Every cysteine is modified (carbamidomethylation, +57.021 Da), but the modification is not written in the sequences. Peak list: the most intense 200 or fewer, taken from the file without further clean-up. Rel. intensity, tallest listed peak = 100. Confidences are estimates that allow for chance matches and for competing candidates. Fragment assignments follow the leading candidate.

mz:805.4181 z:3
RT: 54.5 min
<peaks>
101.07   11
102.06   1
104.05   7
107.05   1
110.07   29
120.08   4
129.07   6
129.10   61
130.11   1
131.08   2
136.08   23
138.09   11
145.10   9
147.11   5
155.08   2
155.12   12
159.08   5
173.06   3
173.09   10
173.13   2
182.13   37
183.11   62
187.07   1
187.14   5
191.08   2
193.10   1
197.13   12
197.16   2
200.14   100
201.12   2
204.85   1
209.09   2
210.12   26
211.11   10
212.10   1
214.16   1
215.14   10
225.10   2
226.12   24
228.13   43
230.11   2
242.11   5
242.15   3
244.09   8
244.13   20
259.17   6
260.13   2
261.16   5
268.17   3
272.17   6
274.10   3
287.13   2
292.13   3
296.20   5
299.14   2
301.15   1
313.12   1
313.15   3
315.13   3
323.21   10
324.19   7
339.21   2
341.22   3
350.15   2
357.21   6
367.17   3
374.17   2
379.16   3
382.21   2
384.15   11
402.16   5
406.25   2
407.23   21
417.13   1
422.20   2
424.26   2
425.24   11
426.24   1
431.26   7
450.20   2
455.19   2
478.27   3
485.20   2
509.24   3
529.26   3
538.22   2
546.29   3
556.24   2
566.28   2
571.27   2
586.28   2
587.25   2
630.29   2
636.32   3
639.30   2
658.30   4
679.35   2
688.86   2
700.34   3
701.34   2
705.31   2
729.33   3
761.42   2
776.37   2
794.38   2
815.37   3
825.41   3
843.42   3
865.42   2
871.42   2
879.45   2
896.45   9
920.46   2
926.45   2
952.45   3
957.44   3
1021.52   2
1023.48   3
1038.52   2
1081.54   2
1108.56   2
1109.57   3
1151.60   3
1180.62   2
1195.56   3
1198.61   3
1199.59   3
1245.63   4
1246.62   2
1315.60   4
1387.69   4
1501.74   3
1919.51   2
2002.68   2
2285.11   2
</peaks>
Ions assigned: 431.26 -> y4 | 546.29 -> y5 | 879.45 -> y8 | 1021.52 -> y10 | 1108.56 -> y11 | 1245.63 -> y12 | 1387.69 -> y14 | 228.13 -> b2 | 341.22 -> b3 | 843.42 -> b9 | 173.06 -> y2-17 | 529.26 -> y5-17 | 210.12 -> b2-18 | 211.11 -> b2-17 | 323.21 -> b3-18 | 324.19 -> b3-17 | 424.26 -> b4-18 | 425.24 -> b4-17 | 825.41 -> b9-18 | 896.45 -> b10-18 | 1081.54 -> b12-17 | 1151.60 -> b13-18 | 688.86 -> b15-17^2 | 926.45 -> b20-17^2 | 101.07 -> a1 | 200.14 -> a2 | 212.10 -> internal-ASA-18 | 230.11 -> internal-ASA | 242.11 -> internal-TAS-18 | 242.15 -> internal-GAI | 244.09 -> internal-ADG | 260.13 -> internal-TAS | 274.10 -> internal-SAD | 287.13 -> internal-SAAG | 292.13 -> internal-AGY | 315.13 -> internal-ADGA | 357.21 -> internal-IDK | 367.17 -> internal-AAHS | 110.07 -> Imm-H | 136.08 -> Imm-Y | 426.24 -> b4-17 13C | 1246.62 -> y12 13C
ID: QVITASADGAIAAHSAAGYIDKLNG
Match probability: 0.90
Alternative assignments: none found
Theoretical neutral mass: 2413.2238 Da; Precursor mass error: +3.6 ppm; Share of listed intensity explained: 42%; Bond coverage: 10 of 24; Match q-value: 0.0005; Source protein: Thioredoxin reductase (trxB, A0A0B7GWQ5); Measured neutral mass: 2413.232 Da; Order not fixed by the main ion series: Q1-V2, T4-G9, A10-I11, G18-I20, K22-G25

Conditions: Protein digestion was performed with trypsin. Mass spectrometer: Q Exactive.